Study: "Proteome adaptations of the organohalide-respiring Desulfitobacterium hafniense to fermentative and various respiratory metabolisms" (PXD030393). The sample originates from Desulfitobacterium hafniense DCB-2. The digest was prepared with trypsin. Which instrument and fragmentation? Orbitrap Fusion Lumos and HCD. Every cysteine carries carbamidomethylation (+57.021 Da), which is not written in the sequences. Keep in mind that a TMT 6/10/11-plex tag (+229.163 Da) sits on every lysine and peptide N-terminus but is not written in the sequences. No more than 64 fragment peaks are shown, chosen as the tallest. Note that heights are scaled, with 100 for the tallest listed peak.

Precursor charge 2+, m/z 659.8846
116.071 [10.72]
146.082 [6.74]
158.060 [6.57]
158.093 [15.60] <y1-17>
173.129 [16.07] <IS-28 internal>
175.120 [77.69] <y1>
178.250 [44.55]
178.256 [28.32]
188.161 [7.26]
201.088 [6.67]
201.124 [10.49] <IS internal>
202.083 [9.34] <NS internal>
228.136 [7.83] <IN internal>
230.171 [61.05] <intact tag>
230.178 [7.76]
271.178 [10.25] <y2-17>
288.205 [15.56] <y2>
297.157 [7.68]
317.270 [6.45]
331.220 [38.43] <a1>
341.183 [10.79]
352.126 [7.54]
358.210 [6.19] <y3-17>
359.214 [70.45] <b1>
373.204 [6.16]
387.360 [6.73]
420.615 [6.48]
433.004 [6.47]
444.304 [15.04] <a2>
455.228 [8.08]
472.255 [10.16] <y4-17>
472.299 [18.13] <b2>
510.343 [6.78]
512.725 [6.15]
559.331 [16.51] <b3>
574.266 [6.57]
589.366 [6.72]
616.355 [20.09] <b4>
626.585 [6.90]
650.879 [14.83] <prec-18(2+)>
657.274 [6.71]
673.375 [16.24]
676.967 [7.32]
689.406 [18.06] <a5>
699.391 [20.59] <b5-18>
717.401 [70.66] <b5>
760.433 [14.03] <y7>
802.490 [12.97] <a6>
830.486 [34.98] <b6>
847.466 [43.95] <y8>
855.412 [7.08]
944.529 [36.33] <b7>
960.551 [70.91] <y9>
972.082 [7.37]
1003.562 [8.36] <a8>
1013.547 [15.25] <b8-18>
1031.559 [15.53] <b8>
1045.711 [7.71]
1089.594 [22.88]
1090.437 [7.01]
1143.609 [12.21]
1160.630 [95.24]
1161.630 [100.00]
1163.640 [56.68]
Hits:
* EISGTINSLR, probability 0.99
PTMs: only the fixed ones
Chemical formula: C53[13C]4H100N15[15N]O19
Theoretical neutral mass: 1317.7455 Da
Error: +6.9 ppm
Intensity explained: 58%
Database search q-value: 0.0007
From protein: Putative GTP-binding protein (Dhaf_4738, B8FYY1)
Protein positions: 207-216
Residues the ladder does not order: none